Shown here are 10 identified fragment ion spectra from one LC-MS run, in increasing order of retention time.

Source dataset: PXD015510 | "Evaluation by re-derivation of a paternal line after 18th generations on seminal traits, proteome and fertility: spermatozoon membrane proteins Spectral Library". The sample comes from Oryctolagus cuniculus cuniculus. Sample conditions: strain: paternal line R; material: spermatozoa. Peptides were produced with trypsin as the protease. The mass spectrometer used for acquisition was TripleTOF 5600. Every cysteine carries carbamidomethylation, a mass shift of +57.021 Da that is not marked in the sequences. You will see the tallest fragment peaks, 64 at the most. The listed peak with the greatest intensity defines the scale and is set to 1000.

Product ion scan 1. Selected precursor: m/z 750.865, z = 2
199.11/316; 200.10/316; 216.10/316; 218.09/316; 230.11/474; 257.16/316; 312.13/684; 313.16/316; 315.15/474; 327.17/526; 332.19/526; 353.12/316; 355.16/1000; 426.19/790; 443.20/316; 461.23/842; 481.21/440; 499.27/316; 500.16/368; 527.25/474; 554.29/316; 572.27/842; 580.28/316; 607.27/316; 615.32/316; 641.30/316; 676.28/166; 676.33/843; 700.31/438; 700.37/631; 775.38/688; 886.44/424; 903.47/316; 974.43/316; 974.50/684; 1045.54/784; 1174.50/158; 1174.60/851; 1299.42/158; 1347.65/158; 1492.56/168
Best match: TPQEAAQVSQEGQK 0.99
Modified residues: none; Formula: C61H101N19O25; Share of listed intensity explained: 45%; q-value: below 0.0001; Protein's organism: Oryctolagus cuniculus
Explained peaks: 199.11 [b2], 327.17 [b3], 332.19 [y3], 461.23 [y4], 527.25 [b5], 572.27 [y5-17], 580.28 [b6-18], 676.33 [y6], 775.38 [y7], 886.44 [y8-17], 903.47 [y8], 974.50 [y9], 1045.54 [y10], 1174.60 [y11]

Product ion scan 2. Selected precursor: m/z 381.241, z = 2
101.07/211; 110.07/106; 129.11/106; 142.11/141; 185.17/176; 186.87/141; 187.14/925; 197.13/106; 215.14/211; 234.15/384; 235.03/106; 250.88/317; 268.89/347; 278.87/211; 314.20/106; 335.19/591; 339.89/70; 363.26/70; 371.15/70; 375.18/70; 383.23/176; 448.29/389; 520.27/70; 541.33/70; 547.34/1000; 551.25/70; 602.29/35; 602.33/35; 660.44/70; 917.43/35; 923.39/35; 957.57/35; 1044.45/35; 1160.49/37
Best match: TLVITSK 0.98
Modified residues: none; Formula: C34H64N8O11; Share of listed intensity explained: 52%; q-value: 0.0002; Protein's organism: Oryctolagus cuniculus
Explained peaks: 187.14 [a2], 197.13 [b2-18], 215.14 [b2], 234.15 [y2], 314.20 [b3], 335.19 [y3], 547.34 [y5], 660.44 [y6]

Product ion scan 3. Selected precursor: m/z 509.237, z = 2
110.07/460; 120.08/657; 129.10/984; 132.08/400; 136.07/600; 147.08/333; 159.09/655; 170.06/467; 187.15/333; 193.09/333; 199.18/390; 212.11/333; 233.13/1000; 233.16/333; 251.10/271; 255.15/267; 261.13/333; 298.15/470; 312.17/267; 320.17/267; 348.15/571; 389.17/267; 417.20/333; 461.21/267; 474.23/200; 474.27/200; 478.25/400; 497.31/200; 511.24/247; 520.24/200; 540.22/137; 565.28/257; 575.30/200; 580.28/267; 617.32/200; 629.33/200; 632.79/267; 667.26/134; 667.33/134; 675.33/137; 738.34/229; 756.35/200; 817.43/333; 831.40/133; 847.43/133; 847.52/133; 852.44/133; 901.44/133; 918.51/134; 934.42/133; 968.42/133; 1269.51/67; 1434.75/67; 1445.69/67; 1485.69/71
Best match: WKYPYSSS 0.90
Modified residues: none; Formula: C49H64N10O14; Share of listed intensity explained: 18%; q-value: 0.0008; Protein's organism: Oryctolagus cuniculus
Explained peaks: 136.07 [immonium Y], 159.09 [immonium W], 298.15 [b2-17], 461.21 [b3-17], 478.25 [b3], 540.22 [y5], 575.30 [b4], 831.40 [y7]

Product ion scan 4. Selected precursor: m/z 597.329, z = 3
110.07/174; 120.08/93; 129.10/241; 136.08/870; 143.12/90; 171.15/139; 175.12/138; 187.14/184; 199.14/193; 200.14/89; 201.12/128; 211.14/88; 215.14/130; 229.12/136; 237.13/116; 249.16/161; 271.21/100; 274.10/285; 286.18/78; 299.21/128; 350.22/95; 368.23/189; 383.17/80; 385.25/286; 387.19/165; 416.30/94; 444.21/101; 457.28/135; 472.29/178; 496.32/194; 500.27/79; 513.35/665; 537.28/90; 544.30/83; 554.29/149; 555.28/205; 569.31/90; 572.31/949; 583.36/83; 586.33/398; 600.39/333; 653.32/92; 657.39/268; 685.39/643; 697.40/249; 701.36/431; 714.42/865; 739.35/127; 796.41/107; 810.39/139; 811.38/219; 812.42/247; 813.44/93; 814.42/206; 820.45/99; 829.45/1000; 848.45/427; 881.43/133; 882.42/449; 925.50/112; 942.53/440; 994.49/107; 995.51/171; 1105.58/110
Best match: KGITGDIYLDNSPLRK 0.99
Modified residues: none; Formula: C79H132N22O25; Share of listed intensity explained: 66%; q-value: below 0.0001; Protein's organism: Oryctolagus cuniculus
Explained peaks: 129.10 [y1-18], 136.08 [immonium Y], 187.14 [int(IT-28)], 200.14 [y3-17^2], 201.12 [int(DI-28)], 211.14 [int(PL)], 215.14 [int(IT)], 229.12 [int(DI)], 274.10 [int(TGD)], 299.21 [b3], 387.19 [int(ITGD)], 416.30 [y3], 457.28 [b5], 496.32 [y4-17], 513.35 [y4], 544.30 [y9-18^2], 554.29 [b6-18], 555.28 [b6-17], 572.31 [b6], 583.36 [y5-17], 600.39 [y5], 657.39 [a7], 685.39 [b7], 697.40 [y6-17], 714.42 [y6], 812.42 [y7-17], 813.44 [b15-18^2], 829.45 [y7], 848.45 [b8], 925.50 [y8-17], 942.53 [y8], 1105.58 [y9]

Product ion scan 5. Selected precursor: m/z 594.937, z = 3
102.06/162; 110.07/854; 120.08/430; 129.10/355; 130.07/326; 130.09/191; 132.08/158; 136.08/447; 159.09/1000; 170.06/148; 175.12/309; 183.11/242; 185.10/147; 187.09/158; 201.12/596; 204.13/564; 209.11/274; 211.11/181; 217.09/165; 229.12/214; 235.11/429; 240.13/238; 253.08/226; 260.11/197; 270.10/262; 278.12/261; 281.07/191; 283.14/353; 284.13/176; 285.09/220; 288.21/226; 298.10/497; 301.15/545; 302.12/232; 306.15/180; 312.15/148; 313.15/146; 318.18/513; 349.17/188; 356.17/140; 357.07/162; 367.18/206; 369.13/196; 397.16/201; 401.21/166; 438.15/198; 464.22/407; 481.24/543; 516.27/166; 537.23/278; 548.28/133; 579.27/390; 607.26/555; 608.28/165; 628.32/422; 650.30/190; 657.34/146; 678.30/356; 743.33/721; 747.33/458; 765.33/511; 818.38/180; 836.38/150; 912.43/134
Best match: EVVCHASAWDFYNGK 0.90
Modified residues: only the fixed ones; Formula: C80H111N21O24S; Share of listed intensity explained: 53%; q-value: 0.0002; Protein's organism: Oryctolagus cuniculus
Explained peaks: 102.06 [a1], 110.07 [immonium H], 120.08 [immonium F], 129.10 [y1-18], 136.08 [immonium Y], 159.09 [immonium W], 201.12 [a2], 204.13 [y2], 211.11 [b2-18], 229.12 [b2], 301.15 [y3-17], 302.12 [int(WD)], 318.18 [y3], 369.13 [int(CHA)], 397.16 [int(VCH)], 464.22 [y4-17], 481.24 [y4], 607.26 [b5-18], 628.32 [y5], 678.30 [b6-18], 743.33 [y6], 765.33 [b7-18], 818.38 [y14-18^2], 836.38 [b8-18]

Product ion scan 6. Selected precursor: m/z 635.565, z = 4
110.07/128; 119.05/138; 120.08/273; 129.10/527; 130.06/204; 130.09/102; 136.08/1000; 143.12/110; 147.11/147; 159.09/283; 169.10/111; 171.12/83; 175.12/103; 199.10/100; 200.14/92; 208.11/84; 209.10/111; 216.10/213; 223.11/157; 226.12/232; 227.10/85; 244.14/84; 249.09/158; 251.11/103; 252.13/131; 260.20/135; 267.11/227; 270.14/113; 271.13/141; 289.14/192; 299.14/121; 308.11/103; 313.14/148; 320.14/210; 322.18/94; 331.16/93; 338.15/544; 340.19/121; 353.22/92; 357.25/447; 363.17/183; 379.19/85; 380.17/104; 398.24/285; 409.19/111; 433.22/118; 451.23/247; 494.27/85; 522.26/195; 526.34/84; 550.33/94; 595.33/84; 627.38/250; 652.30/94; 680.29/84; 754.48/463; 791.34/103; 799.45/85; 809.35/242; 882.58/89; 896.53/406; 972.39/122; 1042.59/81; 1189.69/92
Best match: DKSYWEYYSQFCKPTAKPLK 0.99
Modified residues: only the fixed ones; Formula: C119H171N27O33S; Share of listed intensity explained: 44%; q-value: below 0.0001; Protein's organism: Oryctolagus cuniculus
Explained peaks: 120.08 [immonium F], 129.10 [y1-18], 136.08 [immonium Y], 147.11 [y1], 159.09 [immonium W], 226.12 [b2-18], 227.10 [b2-17], 252.13 [int(PTA-18)], 260.20 [y2], 270.14 [int(PTA)], 331.16 [b3], 357.25 [y3], 398.24 [int(KPTA)], 595.33 [y10^2], 680.29 [b5], 754.48 [y7], 791.34 [b6-18], 809.35 [b6], 882.58 [y8], 1042.59 [y9], 1189.69 [y10]

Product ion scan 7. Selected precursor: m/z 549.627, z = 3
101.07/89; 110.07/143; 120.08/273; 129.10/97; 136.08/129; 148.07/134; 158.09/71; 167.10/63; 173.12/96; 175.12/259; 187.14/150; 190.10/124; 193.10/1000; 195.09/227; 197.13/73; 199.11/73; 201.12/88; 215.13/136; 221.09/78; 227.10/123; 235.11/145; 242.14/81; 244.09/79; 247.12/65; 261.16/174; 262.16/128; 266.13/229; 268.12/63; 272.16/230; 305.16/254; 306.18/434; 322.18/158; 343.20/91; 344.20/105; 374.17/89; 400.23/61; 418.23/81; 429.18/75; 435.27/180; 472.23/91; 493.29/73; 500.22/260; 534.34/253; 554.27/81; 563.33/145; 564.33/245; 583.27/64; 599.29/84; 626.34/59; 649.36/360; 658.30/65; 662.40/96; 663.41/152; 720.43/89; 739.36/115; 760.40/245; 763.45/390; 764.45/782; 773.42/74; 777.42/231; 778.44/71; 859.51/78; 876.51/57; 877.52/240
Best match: GHAYAVTGLQDVLFR 0.99
Modified residues: none; Formula: C75H115N21O21; Share of listed intensity explained: 37%; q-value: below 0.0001; Protein's organism: Oryctolagus cuniculus
Explained peaks: 101.07 [immonium Q], 110.07 [immonium H], 120.08 [immonium F], 136.08 [immonium Y], 158.09 [y1-17], 167.10 [a2], 175.12 [y1], 195.09 [b2], 266.13 [b3], 272.16 [int(AVT)], 305.16 [y2-17], 322.18 [y2], 429.18 [b4], 435.27 [y3], 500.22 [b5], 534.34 [y4], 599.29 [b6], 649.36 [y5], 739.36 [b8-18], 760.40 [y6-17], 777.42 [y6]

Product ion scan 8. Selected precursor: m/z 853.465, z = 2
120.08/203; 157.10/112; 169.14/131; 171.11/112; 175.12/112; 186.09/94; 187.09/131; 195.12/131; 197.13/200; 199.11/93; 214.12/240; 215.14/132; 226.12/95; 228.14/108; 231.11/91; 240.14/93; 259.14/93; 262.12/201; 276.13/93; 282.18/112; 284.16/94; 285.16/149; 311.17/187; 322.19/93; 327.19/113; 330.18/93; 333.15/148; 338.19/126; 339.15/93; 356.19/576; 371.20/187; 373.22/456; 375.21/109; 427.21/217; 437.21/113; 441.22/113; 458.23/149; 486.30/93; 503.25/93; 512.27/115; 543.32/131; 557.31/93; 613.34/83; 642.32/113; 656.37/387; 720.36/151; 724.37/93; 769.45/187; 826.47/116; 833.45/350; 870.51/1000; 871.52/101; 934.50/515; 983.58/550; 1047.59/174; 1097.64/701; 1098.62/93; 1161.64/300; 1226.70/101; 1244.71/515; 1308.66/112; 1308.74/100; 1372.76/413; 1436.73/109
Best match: LGVGAFNLTLSM[Oxidation]LPTR 0.99
Modified residues: oxidation on M12; Formula: C76H128N20O22S; Share of listed intensity explained: 50%; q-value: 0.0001; Protein's organism: Oryctolagus cuniculus
Explained peaks: 120.08 [immonium F], 171.11 [b2], 175.12 [y1], 214.12 [int(GVG)], 259.14 [y2-17], 276.13 [int(GAF)], 285.16 [int(GVGA)], 356.19 [y3-17], 373.22 [y3], 486.30 [y4], 642.32 [b7-17], 656.37 [y6-64], 720.36 [y6], 833.45 [y7], 870.51 [y8-64], 934.50 [y8], 983.58 [y9-64], 1047.59 [y9], 1161.64 [y10], 1372.76 [y13-64], 1436.73 [y13]

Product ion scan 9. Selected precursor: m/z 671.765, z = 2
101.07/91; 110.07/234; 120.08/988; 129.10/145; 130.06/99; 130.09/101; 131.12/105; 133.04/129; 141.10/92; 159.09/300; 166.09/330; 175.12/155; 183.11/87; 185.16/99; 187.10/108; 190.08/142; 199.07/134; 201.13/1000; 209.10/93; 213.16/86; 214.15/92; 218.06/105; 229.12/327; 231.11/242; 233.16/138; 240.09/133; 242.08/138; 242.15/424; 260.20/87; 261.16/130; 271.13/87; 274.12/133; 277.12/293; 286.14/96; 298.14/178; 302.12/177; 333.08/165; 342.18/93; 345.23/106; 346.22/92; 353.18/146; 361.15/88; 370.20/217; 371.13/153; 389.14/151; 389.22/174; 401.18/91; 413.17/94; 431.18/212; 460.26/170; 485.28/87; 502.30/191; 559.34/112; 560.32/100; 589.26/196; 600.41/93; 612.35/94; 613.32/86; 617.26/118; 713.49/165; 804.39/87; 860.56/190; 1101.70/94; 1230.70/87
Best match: DLSDWVDGCEF 0.90
Modified residues: only the fixed ones; Formula: C58H79N13O22S; Share of listed intensity explained: 42%; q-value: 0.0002; Protein's organism: Oryctolagus cuniculus
Explained peaks: 120.08 [immonium F], 133.04 [immonium C(cam)], 159.09 [immonium W], 166.09 [y1], 201.13 [a2], 229.12 [b2], 277.12 [y2-18], 298.14 [b3-18], 371.13 [int(SDW-18)], 389.14 [int(SDW)], 401.18 [int(DWV)], 413.17 [b4-18], 431.18 [b4], 589.26 [a5], 617.26 [b5]

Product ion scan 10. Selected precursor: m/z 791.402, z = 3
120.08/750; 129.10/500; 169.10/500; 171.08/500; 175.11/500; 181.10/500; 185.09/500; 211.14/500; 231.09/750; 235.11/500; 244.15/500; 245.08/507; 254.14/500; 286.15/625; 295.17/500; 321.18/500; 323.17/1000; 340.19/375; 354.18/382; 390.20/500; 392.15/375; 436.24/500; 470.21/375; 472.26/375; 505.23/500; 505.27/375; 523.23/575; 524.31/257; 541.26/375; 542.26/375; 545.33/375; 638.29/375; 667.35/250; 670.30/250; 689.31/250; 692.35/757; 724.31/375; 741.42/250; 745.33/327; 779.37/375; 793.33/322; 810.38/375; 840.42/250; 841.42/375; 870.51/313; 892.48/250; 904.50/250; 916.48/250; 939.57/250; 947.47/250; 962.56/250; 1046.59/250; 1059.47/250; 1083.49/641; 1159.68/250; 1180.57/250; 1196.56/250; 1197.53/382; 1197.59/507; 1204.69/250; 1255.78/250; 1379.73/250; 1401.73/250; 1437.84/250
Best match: TEAPAAPGPALSILDEFLEESSK 0.90
Modified residues: none; Formula: C105H166N24O38; Share of listed intensity explained: 19%; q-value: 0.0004; Protein's organism: Oryctolagus cuniculus
Explained peaks: 120.08 [immonium F], 129.10 [y1-18], 231.09 [b2], 321.18 [y3], 541.26 [b6], 692.35 [y6], 916.48 [y17^2], 1083.49 [y9], 1196.56 [y10]